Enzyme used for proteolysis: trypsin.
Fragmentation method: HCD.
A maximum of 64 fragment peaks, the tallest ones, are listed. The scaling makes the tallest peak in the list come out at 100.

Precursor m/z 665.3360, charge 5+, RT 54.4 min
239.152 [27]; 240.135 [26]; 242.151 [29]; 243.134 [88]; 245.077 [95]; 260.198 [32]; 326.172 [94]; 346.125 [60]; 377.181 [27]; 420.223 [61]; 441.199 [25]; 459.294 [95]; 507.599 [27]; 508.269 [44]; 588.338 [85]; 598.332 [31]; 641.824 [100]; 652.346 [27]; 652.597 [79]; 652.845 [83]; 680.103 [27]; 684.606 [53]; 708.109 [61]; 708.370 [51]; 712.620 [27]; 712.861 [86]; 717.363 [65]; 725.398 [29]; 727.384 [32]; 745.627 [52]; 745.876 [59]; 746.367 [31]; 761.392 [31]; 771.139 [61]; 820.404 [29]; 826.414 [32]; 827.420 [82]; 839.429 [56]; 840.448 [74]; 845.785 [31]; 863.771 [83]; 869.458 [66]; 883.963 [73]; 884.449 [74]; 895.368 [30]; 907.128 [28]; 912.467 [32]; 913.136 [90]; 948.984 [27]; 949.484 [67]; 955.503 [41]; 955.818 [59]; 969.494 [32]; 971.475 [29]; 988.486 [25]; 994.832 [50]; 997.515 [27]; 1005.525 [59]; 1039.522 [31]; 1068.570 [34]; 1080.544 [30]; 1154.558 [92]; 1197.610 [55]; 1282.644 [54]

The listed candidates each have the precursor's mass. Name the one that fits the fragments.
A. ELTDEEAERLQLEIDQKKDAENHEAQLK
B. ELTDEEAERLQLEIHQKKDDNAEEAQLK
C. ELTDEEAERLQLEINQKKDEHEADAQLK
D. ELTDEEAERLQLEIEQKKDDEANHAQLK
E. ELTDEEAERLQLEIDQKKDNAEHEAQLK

A - ELTDEEAERLQLEIDQKKDAENHEAQLK. b and y ion matches: 17 for A, 10 for B, 9 for C, 9 for D and 15 for E.

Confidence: 0.99
Annotation: y(2) +LK (260.198), y(4) +AQ (459.294), y(5) +E (588.338), y(6) +H (725.398), y(7) +N (839.429), y(7)++ (420.223), y(9) +AE (1039.522), y(10) +D (1154.558), y(11) +K (1282.644), y(11)++ (641.824), y(14)++ +DQK (827.420), y(15)++ +I (883.963), y(21)+++ (845.785), y(22)+++ +A (869.458), y(23)+++ +E (912.467), y(24)+++ +E (955.503), b(2) +EL (243.134), y(6)-NH3 (708.370), y(13)-NH3++ (761.392), b(3)-H2O (326.172), b(4)-H2O (441.199), b(14)-H2O++ (826.414), int. TDE (346.125)